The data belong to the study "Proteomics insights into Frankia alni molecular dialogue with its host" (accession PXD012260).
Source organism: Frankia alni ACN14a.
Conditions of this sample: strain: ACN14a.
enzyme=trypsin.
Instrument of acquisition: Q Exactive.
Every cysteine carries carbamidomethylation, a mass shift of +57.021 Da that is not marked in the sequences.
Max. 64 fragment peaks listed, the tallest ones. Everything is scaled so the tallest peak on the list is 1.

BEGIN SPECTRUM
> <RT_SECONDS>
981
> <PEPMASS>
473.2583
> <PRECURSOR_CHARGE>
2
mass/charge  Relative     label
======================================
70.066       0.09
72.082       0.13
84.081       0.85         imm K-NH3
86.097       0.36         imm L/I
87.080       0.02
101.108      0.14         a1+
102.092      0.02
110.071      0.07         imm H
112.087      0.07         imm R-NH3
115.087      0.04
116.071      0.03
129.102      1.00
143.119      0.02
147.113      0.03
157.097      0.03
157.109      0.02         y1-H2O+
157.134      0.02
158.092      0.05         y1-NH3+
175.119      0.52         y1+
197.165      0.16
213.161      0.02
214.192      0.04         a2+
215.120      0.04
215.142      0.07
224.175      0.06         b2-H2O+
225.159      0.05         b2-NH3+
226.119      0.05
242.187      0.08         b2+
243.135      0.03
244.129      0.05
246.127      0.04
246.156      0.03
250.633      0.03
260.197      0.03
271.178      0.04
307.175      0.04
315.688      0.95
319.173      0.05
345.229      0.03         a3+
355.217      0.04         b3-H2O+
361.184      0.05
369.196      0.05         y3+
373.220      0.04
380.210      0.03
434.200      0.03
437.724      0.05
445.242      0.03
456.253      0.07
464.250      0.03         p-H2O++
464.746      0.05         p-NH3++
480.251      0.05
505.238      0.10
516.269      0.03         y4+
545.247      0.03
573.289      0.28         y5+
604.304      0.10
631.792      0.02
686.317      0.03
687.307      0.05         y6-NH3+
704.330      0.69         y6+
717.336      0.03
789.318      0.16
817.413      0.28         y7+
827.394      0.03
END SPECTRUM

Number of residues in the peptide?
Peptide length = 8 residues.

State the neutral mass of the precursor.
944.502 Da, the result of (m/z minus 1.00728) times 2.

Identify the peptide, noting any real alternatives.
{"KLMGFGHR": 0.99}